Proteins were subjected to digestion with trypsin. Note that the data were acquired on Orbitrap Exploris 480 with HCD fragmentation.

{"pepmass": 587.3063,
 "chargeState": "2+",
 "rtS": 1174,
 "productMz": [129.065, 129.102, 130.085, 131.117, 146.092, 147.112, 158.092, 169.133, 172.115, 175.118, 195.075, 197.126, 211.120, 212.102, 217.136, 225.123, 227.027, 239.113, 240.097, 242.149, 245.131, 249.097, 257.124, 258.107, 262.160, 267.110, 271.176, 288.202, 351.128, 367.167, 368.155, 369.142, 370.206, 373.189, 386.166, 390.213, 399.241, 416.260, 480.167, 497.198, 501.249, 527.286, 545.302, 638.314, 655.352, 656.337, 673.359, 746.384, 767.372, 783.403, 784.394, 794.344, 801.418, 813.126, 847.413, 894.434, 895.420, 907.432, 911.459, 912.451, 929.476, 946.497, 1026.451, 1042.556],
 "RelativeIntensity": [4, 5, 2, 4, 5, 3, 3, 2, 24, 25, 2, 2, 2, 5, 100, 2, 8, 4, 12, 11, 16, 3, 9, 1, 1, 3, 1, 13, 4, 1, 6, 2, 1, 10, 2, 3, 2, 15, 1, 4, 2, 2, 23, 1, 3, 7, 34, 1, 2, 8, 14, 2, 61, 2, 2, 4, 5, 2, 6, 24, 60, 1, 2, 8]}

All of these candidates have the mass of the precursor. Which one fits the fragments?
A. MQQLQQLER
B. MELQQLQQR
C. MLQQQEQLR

Option C.

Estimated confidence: 99%
Ions assigned: 217.136 a2+; 801.418 y6+; 929.476 y7+; 673.359 y5+; 175.118 y1+; 912.451 y7-NH3+; 545.302 y4+; 245.131 b2+; 416.260 y3+; 784.394 y6-NH3+; 288.202 y2+; 240.097 internal QE-H2O; 242.149 internal LQ; 373.189 b3+; 257.124 internal QQ; 1042.556 y8+; 783.403 y6-H2O+; 656.337 y5-NH3+; 368.155 internal QQE-H2O; 911.459 y7-H2O+; 655.352 y5-H2O+; 158.092 y1-NH3+; 501.249 b4+; 527.286 y4-H2O+; 386.166 internal QQE; 271.176 y2-NH3+; 370.206 internal LQQ; 258.107 internal QE